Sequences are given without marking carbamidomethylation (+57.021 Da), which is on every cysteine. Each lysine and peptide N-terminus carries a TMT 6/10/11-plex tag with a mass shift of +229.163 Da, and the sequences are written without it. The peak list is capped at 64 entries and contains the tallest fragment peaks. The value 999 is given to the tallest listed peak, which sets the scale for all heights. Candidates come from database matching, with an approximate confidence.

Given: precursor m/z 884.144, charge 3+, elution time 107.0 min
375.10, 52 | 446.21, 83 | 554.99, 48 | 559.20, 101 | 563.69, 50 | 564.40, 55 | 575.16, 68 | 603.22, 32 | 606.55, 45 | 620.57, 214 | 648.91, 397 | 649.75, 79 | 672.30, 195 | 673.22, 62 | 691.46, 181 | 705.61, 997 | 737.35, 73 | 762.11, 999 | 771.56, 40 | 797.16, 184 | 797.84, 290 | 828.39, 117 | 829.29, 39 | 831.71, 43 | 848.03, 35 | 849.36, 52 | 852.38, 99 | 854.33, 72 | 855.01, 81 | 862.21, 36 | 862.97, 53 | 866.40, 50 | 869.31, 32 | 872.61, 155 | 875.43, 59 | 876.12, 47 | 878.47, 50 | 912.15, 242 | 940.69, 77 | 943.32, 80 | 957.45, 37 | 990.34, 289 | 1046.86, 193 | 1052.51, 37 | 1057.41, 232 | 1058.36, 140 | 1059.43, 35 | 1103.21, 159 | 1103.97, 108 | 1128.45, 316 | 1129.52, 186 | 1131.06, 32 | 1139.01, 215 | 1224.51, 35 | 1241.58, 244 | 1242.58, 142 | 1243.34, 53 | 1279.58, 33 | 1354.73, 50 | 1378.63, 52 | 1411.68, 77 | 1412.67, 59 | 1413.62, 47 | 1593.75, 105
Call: EAIGHAGTCLGILANDGVLLAAER
Estimated confidence: confident, 99%
Lower-ranked matches: none
Modifications: only the fixed ones
Formula: C111[13C]4H193N32[15N]O36S
Monoisotopic mass: 2649.4111 Da
Source protein: Proteasome subunit alpha type-4 (Psma4, Q9R1P0)
Protein positions: 26-49
Taxon: Mus musculus
Cleavage: one end was not made by the enzyme
Fragment matches: y3 (375.10), y4 (446.21), y5 (559.20), b9++ (563.69), b11++ (648.91), y6 (672.30), y6 iso1 (673.22), b12++ (705.61), b5 (737.35), b13++ (762.11), b14++ (797.84), y8 (828.39), y8 iso1 (829.29), b15++ (854.33), b16++ (912.15), y9 (943.32), y19++ (957.45), b18++ (990.34), b19++ (1046.86), y10 (1057.41), y10 iso1 (1058.36), b20++ (1103.21), y11 (1128.45), y11 iso1 (1129.52), b21++ (1139.01), y12 (1241.58), y12 iso1 (1242.58), y13 (1354.73), y14 (1411.68), y14 iso1 (1412.67), b14 (1593.75)

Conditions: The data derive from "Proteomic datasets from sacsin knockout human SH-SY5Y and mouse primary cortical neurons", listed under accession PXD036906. Sample origin: Mus musculus. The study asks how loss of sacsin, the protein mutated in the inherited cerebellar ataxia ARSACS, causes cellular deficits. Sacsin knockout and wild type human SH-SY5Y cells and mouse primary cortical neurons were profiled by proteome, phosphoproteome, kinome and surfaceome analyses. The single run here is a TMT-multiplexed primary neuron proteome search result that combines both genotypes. Digestion protease: trypsin. Fragmented by CID. Fragment m/z values are accurate only to about 0.5.